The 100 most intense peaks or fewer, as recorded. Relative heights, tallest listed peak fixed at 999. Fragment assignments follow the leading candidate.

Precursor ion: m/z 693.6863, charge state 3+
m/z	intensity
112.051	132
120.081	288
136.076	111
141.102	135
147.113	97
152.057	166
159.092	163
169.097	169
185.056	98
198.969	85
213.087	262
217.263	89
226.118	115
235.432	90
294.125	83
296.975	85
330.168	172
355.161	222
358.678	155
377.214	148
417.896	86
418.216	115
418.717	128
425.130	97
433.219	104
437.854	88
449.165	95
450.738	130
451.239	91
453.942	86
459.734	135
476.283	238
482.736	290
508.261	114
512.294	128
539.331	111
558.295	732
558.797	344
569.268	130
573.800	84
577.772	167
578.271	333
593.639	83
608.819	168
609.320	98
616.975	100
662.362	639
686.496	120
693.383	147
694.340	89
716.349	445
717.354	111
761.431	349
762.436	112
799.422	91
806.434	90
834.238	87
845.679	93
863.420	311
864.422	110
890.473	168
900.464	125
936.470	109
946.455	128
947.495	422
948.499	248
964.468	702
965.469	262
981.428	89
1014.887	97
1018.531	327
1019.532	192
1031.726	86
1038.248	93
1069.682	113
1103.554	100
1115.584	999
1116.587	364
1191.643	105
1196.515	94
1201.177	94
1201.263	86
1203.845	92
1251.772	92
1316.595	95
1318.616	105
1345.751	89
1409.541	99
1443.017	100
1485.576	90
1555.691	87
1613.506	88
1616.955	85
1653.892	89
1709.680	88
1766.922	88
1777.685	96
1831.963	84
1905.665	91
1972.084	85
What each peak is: {"377.214": "y_3 +TTR", "476.283": "y_4 +V", "662.362": "y_5 +W", "761.431": "y_6 +V", "890.473": "y_7 +E", "947.495": "y_8 +G", "1018.531": "y_9 +A", "1115.584": "y_10 +P", "558.295": "y_10^2", "608.819": "y_11^2 +T", "512.294": "b_4", "330.168": "b_5^2 +M(+15.99)", "716.349": "b_6 +G", "358.678": "b_6^2", "863.420": "b_7 +F", "964.468": "b_8 +T", "482.736": "b_8^2", "1318.616": "b_12", "799.422": "b_7-64", "900.464": "b_8-64", "946.455": "b_8-18", "936.470": "a_8", "141.102": "PA-28 internal", "169.097": "PA internal", "226.118": "PAG internal", "355.161": "PAGE internal", "120.081": "immonium F", "159.092": "immonium W", "558.797": "y_10^2 isotope", "609.320": "y_11^2 isotope", "717.354": "b_6 isotope", "762.436": "y_6 isotope", "864.422": "b_7 isotope", "948.499": "y_8 isotope", "965.469": "b_8 isotope", "1019.532": "y_9 isotope", "1116.587": "y_10 isotope"}
Candidate: RLQNM(+15.99)GFTPAGEVWVTTR (high)
Mods: oxidation on M5; Calculated monoisotopic mass: 2078.0367 Da; Intensity explained: 60%; Bonds covered: 12 of 17; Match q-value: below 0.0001; Residues whose order the peaks leave open: R1-N4, T16-R18

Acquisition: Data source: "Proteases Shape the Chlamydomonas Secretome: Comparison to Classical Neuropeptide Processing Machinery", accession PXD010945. Biological source: Chlamydomonas reinhardtii. Protein digestion was performed with trypsin. Instrument: Orbitrap Fusion.